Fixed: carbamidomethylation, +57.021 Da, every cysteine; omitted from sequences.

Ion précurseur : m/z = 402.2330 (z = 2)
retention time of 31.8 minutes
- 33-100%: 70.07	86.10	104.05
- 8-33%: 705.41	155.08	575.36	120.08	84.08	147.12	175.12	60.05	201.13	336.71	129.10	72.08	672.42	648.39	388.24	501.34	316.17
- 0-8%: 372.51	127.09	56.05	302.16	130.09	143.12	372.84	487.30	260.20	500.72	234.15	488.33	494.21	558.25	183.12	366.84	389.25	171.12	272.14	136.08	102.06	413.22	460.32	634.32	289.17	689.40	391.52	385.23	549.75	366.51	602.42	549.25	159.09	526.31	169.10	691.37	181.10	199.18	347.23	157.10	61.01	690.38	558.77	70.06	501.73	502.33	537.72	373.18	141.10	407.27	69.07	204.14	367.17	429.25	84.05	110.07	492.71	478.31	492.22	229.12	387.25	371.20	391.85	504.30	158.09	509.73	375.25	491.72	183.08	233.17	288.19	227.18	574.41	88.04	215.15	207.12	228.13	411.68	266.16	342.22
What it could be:
1. MPPAFIK: 90%
Mods: none; Formula: C39H62N8O8S; Error: +12.8 ppm; Bond coverage: 6 of 6; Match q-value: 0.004; Protein's organism: Homo sapiens; Neutral mass: 802.451 Da; Specificity: one end was not made by the enzyme
Annotated peaks: 70.07 is immonium P | 84.08 is immonium K-17 | 86.10 is immonium L/I | 104.05 is immonium M | 120.08 is immonium F | 129.10 is y1-18 | 130.09 is y1-17 | 141.10 is internal PA-28 | 147.12 is y1 | 169.10 is internal PA | 260.20 is y2 | 266.16 is internal PPA | 316.17 is internal PAF | 336.71 is y6(2+) | 407.27 is y3 | 413.22 is internal PPAF | 429.25 is internal PAFI | 478.31 is y4 | 575.36 is y5 | 672.42 is y6

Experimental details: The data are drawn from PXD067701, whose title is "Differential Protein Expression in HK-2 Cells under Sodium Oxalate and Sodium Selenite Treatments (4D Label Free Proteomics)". organism=Homo sapiens. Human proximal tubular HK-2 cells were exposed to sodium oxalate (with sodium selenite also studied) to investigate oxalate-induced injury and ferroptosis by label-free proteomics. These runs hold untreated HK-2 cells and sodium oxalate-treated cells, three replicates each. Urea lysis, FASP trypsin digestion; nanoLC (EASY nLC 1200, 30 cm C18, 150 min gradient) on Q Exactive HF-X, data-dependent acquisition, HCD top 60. Proteins were proteolysed with trypsin. Frag. method: HCD.